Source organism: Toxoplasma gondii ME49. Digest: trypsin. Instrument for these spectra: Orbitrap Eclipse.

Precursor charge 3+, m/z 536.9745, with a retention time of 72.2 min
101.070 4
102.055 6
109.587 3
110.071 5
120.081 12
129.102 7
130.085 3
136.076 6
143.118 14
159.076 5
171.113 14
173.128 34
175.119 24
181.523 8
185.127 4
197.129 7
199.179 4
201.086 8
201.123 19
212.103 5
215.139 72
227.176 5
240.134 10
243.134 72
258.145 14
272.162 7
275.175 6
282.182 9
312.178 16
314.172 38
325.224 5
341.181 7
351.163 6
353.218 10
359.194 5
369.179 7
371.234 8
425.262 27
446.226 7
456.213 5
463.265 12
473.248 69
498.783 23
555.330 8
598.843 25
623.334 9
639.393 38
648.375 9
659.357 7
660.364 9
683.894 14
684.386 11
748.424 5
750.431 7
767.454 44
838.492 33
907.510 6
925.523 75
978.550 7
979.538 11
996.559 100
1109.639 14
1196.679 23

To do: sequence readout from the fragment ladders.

The 3+ precursor ion, m/z 536.9745, has neutral mass 1607.902 Da.

Take water plus a proton (19.018) as the start and read the y series from the C-terminus:
y1 175.119: +156.101 = R
y2 312.178: +137.059 = H
y3 425.262: +113.084 = L/I
y5 639.393: +214.131 = perhaps L/I + T (order unknown)
y6 767.454: +128.061 = Q
y7 838.492: +71.038 = A
y8 925.523: +87.031 = S
y9 996.559: +71.036 = A
y10 1109.639: +113.080 = L/I
y11 1196.679: +87.040 = S
Last y ion to whole peptide (MH+): 412.23 = a stretch that the mass alone does not identify

b series | from N-terminus | start H+ (1.007):
b2 243.134: +242.127 = perhaps E + L/I, or K + N (order unknown)
b3 314.172: +71.038 = A

Joining the ladders at b 314.172 and y 1196.679: 99.07 = V

From these steps alone: [242.127]AVSLASAQ[214.131]LHR. L stands for leucine or isoleucine, which have the same mass.

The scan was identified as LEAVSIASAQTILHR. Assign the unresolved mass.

- LE: calculated 242.127, observed 242.127
- TI: calculated 214.132, observed 214.131
The peptide's calculated mass is 1607.900 Da.

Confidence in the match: very strong
Peak identities: 101.070 Q immonium, 102.055 E immonium, 110.071 H immonium, 143.118 int(AV-CO), 159.076 int(AS), 171.113 int(AV), 173.128 int(SI-CO), 175.119 y1+, 185.127 int(IA), 199.179 int(IL-CO), 201.086 int(EA), 201.123 int(SI), 215.139 a2+, 227.176 int(IL), 240.134 int(AVS-H2O), 243.134 b2+, 258.145 int(AVS), 272.162 int(SIA), 312.178 y2+, 314.172 b3+, 359.194 int(SIAS), 425.262 y3+, 463.265 y8++, 498.783 y9++, 555.330 y10++, 598.843 y11++, 639.393 y5+, 648.375 y12++, 683.894 y13++, 750.431 y6-NH3+, 767.454 y6+, 838.492 y7+, 907.510 y8-H2O+, 925.523 y8+, 978.550 y9-H2O+, 979.538 y9-NH3+, 996.559 y9+, 1109.639 y10+, 1196.679 y11+